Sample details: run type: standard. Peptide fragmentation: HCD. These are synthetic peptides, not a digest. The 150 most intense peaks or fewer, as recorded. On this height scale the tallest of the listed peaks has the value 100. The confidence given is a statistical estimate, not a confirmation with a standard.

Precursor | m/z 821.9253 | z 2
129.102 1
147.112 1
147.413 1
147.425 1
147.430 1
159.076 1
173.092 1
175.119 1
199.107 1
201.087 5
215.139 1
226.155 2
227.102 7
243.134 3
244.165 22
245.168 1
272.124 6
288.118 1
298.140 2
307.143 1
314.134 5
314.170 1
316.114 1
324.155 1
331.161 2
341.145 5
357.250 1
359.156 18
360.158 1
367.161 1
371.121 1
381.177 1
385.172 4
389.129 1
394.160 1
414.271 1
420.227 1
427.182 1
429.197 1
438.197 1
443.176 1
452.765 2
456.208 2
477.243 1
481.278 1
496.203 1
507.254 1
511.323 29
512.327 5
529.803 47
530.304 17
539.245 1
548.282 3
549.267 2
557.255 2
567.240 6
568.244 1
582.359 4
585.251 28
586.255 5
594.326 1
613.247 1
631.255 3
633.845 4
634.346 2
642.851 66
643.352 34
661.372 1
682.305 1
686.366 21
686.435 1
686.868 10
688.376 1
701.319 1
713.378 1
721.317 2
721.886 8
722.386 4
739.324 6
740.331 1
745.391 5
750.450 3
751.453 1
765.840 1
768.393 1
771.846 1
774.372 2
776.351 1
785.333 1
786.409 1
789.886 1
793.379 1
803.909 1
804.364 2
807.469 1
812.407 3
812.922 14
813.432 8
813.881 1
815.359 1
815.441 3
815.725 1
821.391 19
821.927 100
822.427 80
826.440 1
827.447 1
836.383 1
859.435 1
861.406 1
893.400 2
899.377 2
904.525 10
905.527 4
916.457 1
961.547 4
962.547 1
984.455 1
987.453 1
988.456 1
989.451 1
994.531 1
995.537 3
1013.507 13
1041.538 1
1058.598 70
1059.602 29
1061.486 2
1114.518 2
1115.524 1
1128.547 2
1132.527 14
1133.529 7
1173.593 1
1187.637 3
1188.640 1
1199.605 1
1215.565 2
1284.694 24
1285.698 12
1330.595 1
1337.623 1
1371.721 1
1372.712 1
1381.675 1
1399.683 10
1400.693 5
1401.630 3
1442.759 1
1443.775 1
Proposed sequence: AEASPEPGPGPAAPGLPK
Probability: 99%
PTMs: none; Elemental formula: C73H115N19O24; Error: -0.1 ppm; Bond coverage: 16 of 17; Measured neutral mass: 1641.836 Da; Residues the ladder does not order: P11-A12
Identified fragments: y1-H2O = 129.10, y1 = 147.11, int(AS) = 159.08, a2 = 173.09, int(PE-CO) = 199.11, b2 = 201.09, y2-H2O = 226.16, int(PE) = 227.10, y2 = 244.17, y2 13C = 245.17, b3 = 272.12, int(EAS) = 288.12, int(SPE) = 314.13, int(PEP) = 324.16, a4 = 331.16, b4-H2O = 341.15, y3 = 357.25, b4 = 359.16, b4 13C = 360.16, int(PEPG) = 381.18, int(EASP) = 385.17, y4 = 414.27, b5-H2O = 438.20, y10^2+ = 452.77, b5 = 456.21, int(PGPGPA) = 477.24, y11^2+ = 481.28, y5 = 511.32, y5 13C = 512.33, y12^2+ = 529.80, y12^2+ 13C = 530.30, a6 = 557.26, b6-H2O = 567.24, b6-H2O 13C = 568.24, y6 = 582.36, b6 = 585.25, b6 13C = 586.26, y13^2+ = 594.33, y14-H2O^2+ = 633.85, y14-H2O^2+ 13C = 634.35, y14^2+ = 642.85, y14^2+ 13C = 643.35, b7 = 682.31, y15^2+ = 686.37, y15^2+ 13C = 686.87, y16-NH3^2+ = 713.38, b8-H2O = 721.32, y16^2+ = 721.89, y16^2+ 13C = 722.39, b8 = 739.32, b8 13C = 740.33, y8 = 750.45, y8 13C = 751.45, y17^2+ = 786.41, y9 = 807.47, precursor-H2O^2+ = 812.92, precursor^2+ = 821.93, precursor^2+ 13C = 822.43, b9 = 836.38, b10 = 893.40, y10 = 904.53, y10 13C = 905.53, y11 = 961.55, y11 13C = 962.55, y12 = 1058.60, y12 13C = 1059.60, b12 = 1061.49, b13-H2O = 1114.52, b13-H2O 13C = 1115.52, b13 = 1132.53, b13 13C = 1133.53, y13 = 1187.64, y13 13C = 1188.64, y14 = 1284.69, y14 13C = 1285.70, y15 = 1371.72, b16-H2O = 1381.68, b16 = 1399.68, b16 13C = 1400.69, y16 = 1442.76